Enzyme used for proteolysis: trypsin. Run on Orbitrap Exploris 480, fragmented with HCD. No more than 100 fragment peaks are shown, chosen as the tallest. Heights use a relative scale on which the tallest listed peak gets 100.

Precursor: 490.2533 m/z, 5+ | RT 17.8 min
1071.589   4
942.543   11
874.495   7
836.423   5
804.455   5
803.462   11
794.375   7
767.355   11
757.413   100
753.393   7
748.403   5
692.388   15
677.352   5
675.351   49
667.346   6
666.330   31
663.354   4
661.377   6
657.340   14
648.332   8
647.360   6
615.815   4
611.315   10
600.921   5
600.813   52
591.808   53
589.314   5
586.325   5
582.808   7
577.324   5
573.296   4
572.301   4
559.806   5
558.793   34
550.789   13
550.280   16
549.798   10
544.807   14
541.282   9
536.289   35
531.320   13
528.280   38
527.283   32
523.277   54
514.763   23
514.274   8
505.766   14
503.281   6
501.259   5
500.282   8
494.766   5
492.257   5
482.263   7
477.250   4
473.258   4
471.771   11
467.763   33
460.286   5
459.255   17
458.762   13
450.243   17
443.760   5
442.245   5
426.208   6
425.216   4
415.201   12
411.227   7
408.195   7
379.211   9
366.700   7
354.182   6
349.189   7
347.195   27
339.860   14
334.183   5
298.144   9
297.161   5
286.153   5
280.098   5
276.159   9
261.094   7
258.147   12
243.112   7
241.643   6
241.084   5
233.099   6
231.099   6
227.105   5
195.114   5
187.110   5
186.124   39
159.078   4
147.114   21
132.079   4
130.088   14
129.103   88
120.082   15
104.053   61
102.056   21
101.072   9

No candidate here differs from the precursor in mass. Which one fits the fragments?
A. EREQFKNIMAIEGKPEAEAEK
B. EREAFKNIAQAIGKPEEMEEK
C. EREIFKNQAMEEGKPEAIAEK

C, that is, EREIFKNQAMEEGKPEAIAEK.

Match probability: 0.99
Fragment annotation: 757.413 is y7, 129.103 is y1-H2O, 104.053 is immonium M, 523.277 is b8^2+, 591.808 is y11-H2O^2+, 600.813 is y11^2+, 675.351 is b5, 186.124 is internal GK, 528.280 is b4, 536.289 is y10^2+, 558.793 is b9^2+, 527.283 is y10-H2O^2+, 666.330 is y12^2+, 347.195 is y3, 514.763 is b8-NH3^2+, 102.056 is a1, 147.114 is y1, 450.243 is b7-H2O^2+, 459.255 is b7^2+, 550.280 is b9-NH3^2+, 120.082 is immonium F, 657.340 is b5-H2O, 130.088 is y1-NH3, 531.320 is y5, 415.201 is b3, 258.147 is y2-H2O, 942.543 is y9, 471.771 is y9^2+, 549.798 is b9-H2O^2+, 298.144 is internal PEA, 379.211 is y7^2+, 276.159 is y2, 101.072 is immonium Q, 514.274 is b8-H2O^2+, 243.112 is internal NQ, 482.263 is internal PEAIA, 411.227 is internal PEAI, 349.189 is b8^3+, 261.094 is internal ME, 647.360 is a5, 233.099 is internal ME-CO, 460.286 is y4, 227.105 is internal PE, 442.245 is internal KNQA, 286.153 is b2, 1071.589 is y10, 615.815 is b10-NH3^2+